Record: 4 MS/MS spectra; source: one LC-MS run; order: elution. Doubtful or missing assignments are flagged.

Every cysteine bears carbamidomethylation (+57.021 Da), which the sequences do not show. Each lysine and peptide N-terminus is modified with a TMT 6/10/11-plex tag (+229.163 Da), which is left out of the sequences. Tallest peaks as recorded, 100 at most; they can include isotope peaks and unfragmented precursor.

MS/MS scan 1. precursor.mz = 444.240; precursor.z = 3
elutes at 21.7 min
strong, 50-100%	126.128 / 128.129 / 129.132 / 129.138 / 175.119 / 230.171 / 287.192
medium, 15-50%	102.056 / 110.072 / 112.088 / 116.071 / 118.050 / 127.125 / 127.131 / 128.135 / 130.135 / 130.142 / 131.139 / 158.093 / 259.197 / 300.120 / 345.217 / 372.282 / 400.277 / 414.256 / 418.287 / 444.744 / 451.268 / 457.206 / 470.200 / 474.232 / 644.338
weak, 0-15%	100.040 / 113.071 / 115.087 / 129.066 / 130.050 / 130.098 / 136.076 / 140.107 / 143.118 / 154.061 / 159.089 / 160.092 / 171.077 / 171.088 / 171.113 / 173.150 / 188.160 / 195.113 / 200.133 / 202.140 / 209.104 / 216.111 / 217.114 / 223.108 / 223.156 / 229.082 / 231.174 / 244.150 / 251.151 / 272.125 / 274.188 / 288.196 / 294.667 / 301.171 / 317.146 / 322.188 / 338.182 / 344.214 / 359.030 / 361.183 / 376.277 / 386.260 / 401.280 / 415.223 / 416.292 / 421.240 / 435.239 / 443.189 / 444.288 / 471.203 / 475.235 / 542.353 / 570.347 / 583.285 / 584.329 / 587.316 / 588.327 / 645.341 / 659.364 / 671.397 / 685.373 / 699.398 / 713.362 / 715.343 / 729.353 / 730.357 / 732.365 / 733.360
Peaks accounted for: none
Assignment: no confident match

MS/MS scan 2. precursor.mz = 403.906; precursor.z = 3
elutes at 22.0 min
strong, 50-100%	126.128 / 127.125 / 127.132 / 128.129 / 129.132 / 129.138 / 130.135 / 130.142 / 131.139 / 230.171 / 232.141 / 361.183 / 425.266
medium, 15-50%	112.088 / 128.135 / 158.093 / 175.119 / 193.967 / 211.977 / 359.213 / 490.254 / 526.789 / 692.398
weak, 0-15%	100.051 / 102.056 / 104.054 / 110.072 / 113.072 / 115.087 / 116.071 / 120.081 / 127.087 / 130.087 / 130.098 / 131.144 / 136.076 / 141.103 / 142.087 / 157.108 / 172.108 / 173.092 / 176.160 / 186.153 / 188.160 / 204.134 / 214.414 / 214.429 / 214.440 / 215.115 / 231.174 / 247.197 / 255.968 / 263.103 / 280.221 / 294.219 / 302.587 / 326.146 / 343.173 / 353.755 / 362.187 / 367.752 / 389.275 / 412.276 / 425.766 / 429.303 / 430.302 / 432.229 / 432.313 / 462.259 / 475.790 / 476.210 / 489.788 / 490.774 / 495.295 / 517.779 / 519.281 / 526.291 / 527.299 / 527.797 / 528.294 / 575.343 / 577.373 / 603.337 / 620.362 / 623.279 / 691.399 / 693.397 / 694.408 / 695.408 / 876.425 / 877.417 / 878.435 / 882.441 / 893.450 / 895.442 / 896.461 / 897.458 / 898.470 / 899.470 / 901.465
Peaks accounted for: none
Assignment: none found

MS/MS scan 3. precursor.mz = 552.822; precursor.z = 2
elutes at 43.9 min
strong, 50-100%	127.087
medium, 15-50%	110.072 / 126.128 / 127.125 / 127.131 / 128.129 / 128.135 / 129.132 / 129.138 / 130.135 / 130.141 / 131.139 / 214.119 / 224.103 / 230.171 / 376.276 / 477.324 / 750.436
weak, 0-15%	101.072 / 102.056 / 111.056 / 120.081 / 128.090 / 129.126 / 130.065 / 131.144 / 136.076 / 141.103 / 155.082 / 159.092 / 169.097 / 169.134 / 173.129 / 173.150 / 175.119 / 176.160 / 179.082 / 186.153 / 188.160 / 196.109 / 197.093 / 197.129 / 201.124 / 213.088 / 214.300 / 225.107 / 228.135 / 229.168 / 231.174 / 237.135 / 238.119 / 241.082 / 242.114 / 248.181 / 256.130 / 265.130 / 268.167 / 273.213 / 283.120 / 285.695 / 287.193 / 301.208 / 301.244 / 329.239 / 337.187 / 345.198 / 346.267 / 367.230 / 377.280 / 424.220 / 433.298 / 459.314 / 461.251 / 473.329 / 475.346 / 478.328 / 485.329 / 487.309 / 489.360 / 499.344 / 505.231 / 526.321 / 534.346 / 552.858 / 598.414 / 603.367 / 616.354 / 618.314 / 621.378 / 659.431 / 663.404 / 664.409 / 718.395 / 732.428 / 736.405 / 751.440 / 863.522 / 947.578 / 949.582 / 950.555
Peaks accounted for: none
Assignment: unassigned

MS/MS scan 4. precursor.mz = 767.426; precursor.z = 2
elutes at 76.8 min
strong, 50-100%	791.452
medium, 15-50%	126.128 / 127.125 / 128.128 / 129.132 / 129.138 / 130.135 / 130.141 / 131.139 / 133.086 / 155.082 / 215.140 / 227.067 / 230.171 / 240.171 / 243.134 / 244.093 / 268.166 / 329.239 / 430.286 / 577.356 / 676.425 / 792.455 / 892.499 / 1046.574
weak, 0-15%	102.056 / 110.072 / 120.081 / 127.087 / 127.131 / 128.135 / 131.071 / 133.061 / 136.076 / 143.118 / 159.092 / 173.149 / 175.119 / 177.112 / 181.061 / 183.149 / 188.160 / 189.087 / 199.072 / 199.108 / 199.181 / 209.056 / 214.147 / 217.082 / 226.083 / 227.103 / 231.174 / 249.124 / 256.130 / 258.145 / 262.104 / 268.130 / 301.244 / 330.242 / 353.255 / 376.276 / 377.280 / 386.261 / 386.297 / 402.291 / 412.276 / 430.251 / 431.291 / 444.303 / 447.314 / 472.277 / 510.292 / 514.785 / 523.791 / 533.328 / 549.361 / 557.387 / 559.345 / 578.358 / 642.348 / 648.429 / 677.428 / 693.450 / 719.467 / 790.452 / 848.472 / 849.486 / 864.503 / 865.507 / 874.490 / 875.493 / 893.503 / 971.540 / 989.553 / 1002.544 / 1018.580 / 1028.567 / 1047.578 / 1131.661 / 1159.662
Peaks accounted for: none
Assignment: no reliable match

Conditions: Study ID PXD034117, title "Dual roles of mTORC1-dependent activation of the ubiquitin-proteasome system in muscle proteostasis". Species: Mus musculus. Recorded for this sample: material: skeletal muscle. Digestion protease: trypsin. Analysis was carried out on Q Exactive HF.